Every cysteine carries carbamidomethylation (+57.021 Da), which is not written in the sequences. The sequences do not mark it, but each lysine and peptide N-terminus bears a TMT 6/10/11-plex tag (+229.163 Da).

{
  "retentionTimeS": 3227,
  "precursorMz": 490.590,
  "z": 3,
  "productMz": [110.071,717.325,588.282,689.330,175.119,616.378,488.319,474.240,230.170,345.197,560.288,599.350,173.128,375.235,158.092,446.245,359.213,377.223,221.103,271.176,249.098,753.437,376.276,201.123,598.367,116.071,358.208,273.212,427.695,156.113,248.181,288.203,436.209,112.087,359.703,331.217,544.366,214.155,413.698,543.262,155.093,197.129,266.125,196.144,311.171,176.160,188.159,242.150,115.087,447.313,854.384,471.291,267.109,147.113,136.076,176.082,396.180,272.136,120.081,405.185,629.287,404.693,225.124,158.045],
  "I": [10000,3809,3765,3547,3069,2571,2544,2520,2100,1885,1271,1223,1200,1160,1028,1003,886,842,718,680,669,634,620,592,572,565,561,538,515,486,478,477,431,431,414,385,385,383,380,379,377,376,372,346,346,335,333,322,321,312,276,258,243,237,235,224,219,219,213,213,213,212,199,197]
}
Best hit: DENEHQLSLR
Chance of being right: 0.99
PTMs: only the fixed ones | Calculated monoisotopic mass: 1468.7473 Da | Backbone bonds with an ion: 9 of 9 | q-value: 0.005 | From protein: Nucleophosmin (NPM1, P06748) | Location: 36-45 | Organism: Homo sapiens | Cleavage: one end was not made by the enzyme | Stretches of unproven order: none
Assigned peaks: 110.071 [imm. H] | 112.087 [imm. R-NH3] | 158.092 [y1-NH3] | 173.128 [int. LS-CO] | 175.119 [y1] | 201.123 [int. LS] | 214.155 [int. QL-CO] | 230.170 [intact tag] | 242.150 [int. QL] | 249.098 [int. EH-H2O] | 266.125 [int. HQ] | 267.109 [int. EH] | 271.176 [y2-NH3] | 288.203 [y2] | 345.197 [b1] | 358.208 [y3-NH3] | 375.235 [y3] | 377.223 [y6++] | 427.695 [b5++] | 446.245 [a2] | 471.291 [y4-NH3] | 474.240 [b2] | 488.319 [y4] | 560.288 [a3] | 588.282 [b3] | 598.367 [y5-H2O] | 599.350 [y5-NH3] | 616.378 [y5] | 689.330 [a4] | 717.325 [b4] | 753.437 [y6] | 854.384 [b5]

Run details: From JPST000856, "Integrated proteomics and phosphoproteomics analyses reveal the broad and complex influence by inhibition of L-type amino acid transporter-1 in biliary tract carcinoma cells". This sample is of Homo sapiens origin. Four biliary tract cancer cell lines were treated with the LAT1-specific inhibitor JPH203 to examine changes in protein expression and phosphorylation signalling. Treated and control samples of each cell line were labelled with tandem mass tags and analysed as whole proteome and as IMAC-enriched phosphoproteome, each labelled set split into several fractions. The sample: strain: KKU-100; material: biliary tract cancer cells; extract: whole proteome. Protease: trypsin. Spectrometer: Q Exactive.